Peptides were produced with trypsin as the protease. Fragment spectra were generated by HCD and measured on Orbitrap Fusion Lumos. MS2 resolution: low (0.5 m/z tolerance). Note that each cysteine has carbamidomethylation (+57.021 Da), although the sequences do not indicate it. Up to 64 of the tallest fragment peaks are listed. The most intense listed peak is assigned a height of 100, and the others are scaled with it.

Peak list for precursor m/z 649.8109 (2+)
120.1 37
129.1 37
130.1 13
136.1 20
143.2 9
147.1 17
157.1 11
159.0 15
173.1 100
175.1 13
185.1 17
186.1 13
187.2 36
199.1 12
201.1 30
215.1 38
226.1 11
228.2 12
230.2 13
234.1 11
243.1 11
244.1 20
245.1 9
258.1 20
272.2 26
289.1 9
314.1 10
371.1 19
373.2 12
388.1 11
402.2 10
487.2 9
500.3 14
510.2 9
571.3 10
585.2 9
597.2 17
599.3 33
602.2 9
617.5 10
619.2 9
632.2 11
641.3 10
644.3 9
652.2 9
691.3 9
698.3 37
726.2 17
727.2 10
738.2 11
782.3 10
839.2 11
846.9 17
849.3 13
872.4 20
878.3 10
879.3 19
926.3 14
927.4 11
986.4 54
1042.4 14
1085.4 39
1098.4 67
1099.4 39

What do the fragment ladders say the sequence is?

The precursor has m/z 649.8109 and charge 2+, which gives a neutral mass of 1297.607 Da.

y ladder from the C-terminus, baseline water + proton = 19.018:
y1 147.1: +128.1 = K/Q
y2 234.1: +87.0 = S
y4 510.2: +276.1 = possibly E + F, or E + M(+15.99), or L/I + Y
y5 597.2: +87.0 = S
y6 726.2: +129.0 = E
y7 839.2: +113.0 = L/I
y8 926.3: +87.1 = S
y10 1098.4: +172.1 = possibly A + T, or D + G
The last y ion falls 200.2 short of MH+, which corresponds to possibly A + E, or L/I + S, or T + V

Take a proton (1.007) as the start and read the b series from the N-terminus:
b2 201.1: +200.1 = possibly A + E, or L/I + S, or T + V
b3 258.1: +57.0 = G
b4 373.2: +115.1 = D

From these steps alone: (200.1 Da)GDSLES(276.1 Da)S(K/Q). Each L may be isoleucine.

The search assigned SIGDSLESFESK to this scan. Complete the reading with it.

200.1: SI, 200.116 by calculation
276.1: FE, 276.111 by calculation
Its calculated mass is 1297.604 Da, and the precursor gives 1297.607.

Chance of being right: 99%
Identified fragments:
120.1: imm F
129.1: y1-H2O
147.1: y1
173.1: a2
201.1: b2
230.2: a3
234.1: y2
258.1: b3
373.2: b4
510.2: y4
597.2: y5
726.2: y6
727.2: y6 isotope
839.2: y7
926.3: y8
1098.4: y10
1099.4: y10 isotope